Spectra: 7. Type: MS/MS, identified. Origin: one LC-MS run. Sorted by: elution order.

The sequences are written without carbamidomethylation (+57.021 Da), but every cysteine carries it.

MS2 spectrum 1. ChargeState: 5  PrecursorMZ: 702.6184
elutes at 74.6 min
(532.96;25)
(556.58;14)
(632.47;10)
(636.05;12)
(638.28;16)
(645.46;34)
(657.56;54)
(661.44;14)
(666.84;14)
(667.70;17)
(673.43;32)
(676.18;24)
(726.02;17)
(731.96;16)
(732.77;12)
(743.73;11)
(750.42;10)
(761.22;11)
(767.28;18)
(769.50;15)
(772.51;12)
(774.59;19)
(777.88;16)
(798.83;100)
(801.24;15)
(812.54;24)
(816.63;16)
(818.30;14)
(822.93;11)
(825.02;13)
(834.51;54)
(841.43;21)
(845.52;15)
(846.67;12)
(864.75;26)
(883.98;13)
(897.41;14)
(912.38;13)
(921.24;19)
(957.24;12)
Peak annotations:
y8	772.51
y17++	798.83
y18++	834.51
b7	818.30
b17++ or y29+++	921.24
Best match: DM[Oxidation]RQTVAVGVIKAVEKVAPGAAKVTKAAVKAGAKK picked at isotope +2 [0.90]
Chemical formula: C154H276N46O44S | Matched intensity: 25% | Backbone bonds with an ion: 4 of 34 | Residues the ladder does not order: D1-A7, V8-V17, P19-A27, A28-K35

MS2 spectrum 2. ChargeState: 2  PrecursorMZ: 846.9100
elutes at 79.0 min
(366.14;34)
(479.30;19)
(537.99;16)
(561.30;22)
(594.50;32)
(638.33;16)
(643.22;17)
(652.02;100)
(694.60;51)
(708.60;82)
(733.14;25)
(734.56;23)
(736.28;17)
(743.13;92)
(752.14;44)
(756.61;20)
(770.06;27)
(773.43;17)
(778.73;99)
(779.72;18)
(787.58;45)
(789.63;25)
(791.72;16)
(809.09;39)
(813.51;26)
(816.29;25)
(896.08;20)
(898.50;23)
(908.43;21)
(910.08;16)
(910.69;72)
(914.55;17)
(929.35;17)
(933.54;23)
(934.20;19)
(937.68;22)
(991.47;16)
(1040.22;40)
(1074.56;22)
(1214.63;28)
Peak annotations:
y8	756.61
y9	813.51
y10	914.55
y12	1214.63
y14++	733.14
y15++	789.63
b3	366.14
b4	479.30
b8	937.68
b9	1074.56
b9++	537.99
b12++	652.02
b13++	708.60
b14++	752.14
b15++	787.58
Best match: DIHINWTGHGGNISAT [0.99]
Chemical formula: C73H109N23O24 | Matched intensity: 40% | Backbone bonds with an ion: 12 of 15 | Cleavage: one end was not made by the enzyme | Residues the ladder does not order: N5-W6, G10-N12

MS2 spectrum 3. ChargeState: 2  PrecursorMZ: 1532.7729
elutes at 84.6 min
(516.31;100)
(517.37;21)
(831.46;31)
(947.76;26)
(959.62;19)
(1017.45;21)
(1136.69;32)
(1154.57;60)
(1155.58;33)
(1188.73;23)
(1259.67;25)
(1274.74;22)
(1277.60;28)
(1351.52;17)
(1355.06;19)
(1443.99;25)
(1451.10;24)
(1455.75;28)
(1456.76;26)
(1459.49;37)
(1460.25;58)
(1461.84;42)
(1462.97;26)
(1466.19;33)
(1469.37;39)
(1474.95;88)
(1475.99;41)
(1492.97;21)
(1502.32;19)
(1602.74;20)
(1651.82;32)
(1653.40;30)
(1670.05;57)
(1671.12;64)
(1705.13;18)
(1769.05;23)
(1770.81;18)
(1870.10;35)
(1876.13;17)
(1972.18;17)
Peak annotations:
y5	516.31
y8	831.46
y9	959.62
y11	1188.73
y12	1259.67
y14	1461.84
y16	1670.05
y17	1769.05
y18	1870.10
y22++	1136.69
y28++	1474.95
b15	1602.74
b24++	1274.74
b28++	1459.49
b12-H2O	1277.60
y5 isotope	517.37
y14 isotope	1462.97
y16 isotope	1671.12
Best match: DTFGIEEGLMTTVHATTATQKTVDGPSKK picked at isotope +1 [0.90]
Chemical formula: C131H215N35O47S | Matched intensity: 53% | Backbone bonds with an ion: 12 of 28 | Residues the ladder does not order: T2-E7, G8-T11, H14-A15, T19-Q20, T22-D24, G25-K28

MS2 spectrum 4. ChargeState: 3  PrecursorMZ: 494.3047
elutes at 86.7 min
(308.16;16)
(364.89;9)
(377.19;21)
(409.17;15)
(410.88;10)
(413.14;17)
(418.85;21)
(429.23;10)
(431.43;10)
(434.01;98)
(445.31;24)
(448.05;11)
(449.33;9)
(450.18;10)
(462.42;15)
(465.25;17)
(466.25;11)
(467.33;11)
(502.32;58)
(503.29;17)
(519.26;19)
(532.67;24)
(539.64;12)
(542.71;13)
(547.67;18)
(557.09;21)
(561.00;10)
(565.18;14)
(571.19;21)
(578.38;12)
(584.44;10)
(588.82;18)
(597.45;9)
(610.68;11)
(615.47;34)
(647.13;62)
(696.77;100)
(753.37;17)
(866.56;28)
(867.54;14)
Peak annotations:
y5	445.31
y6	502.32
y7	615.47
y8++	364.89
b7	753.37
b7++	377.19
b8	866.56
b8++	434.01
b11++	547.67
b13++	647.13
b14++	696.77
b3-NH3 or y7++	308.16
y6 isotope	503.29
b8 isotope	867.54
Best match: PARPFLAILGGAKVA [0.99]
Chemical formula: C70H117N19O16 | Matched intensity: 59% | Backbone bonds with an ion: 7 of 14 | Cleavage: one end was not made by the enzyme | Residues the ladder does not order: P1-A7, A12-K13

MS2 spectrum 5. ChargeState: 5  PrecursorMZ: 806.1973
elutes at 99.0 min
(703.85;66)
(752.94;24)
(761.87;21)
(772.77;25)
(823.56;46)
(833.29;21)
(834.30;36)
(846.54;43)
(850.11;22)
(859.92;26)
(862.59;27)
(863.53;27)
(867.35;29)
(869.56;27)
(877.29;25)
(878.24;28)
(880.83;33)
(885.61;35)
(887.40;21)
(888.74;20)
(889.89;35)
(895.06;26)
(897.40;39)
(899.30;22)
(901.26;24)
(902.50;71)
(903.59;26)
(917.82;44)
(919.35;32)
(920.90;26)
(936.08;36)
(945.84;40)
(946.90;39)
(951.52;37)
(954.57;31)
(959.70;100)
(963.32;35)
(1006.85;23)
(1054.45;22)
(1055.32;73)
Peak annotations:
y7	823.56
y15++	862.59
y19++	1054.45
b16++ or y24+++	902.50
Best match: DEIEDDGSKSSRTFVHLPSSIEAEEAEEIGVEHLLR picked at isotope +3 [0.90]
Chemical formula: C171H271N47O65 | Matched intensity: 12% | Backbone bonds with an ion: 3 of 35 | Residues the ladder does not order: D1-L17, P18-I21, E22-I29, G30-R36

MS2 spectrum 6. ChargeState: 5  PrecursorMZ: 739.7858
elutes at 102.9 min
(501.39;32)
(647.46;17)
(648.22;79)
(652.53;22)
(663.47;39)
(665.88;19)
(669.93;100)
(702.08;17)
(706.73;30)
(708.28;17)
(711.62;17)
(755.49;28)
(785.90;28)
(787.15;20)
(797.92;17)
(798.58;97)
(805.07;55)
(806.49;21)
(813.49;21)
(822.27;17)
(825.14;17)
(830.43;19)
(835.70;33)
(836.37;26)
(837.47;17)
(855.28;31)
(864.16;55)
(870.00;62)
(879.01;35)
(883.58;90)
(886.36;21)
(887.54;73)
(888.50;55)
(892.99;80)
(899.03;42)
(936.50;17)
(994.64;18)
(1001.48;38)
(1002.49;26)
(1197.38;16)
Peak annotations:
y5	647.46
y9	1001.48
b17++	936.50
y8-H2O	886.36
y9 isotope	1002.49
Best match: DTEKKIQIAKALDNFGVDYIELTSPVASEQSRQ picked at isotope +1 [0.85]
Chemical formula: C161H261N43O56 | Matched intensity: 8% | Backbone bonds with an ion: 3 of 32 | Residues the ladder does not order: D1-V17, D18-S24, P25-S28, E29-Q33

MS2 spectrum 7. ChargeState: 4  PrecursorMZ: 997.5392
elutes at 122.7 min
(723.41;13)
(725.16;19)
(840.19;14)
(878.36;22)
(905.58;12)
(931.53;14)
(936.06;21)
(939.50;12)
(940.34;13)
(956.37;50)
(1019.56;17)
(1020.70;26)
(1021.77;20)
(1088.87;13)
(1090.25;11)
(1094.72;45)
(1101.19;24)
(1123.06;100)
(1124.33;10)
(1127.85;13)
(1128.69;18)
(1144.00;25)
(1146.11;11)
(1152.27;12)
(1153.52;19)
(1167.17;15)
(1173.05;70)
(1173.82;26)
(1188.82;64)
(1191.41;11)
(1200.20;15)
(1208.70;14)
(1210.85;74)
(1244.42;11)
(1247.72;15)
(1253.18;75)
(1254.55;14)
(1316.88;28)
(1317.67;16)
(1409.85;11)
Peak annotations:
y7	723.41
y13++	725.16
y15++	840.19
y17++	956.37
y18++	1020.70
y20++	1123.06
y31+++	1173.05
b19++	1088.87
y23+++ or b23-H2O+++	878.36
y9-H2O or y16++	905.58
y23++ or b23-H2O++	1316.88
Best match: DLQLSENIQKAIKEMGFETMTEIQKRSIPPLLAGR picked at isotope +2 [0.85]
Chemical formula: C174H294N48O54S2 | Matched intensity: 36% | Backbone bonds with an ion: 8 of 34 | Residues the ladder does not order: D1-L4, S5-M15, G16-F17, T21-E22, I23-I28, P29-R35

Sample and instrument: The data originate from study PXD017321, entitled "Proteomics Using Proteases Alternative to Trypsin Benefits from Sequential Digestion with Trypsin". Derived from Schizosaccharomyces pombe OY26. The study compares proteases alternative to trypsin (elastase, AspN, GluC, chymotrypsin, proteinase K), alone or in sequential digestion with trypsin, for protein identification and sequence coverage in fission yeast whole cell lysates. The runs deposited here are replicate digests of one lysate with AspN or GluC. Digestion of the proteins employed Asp-N. The mass spectrometer used was LTQ Orbitrap Elite, with CID as the fragmentation method. Fragments were measured at unit resolution, so match them within 0.5 m/z.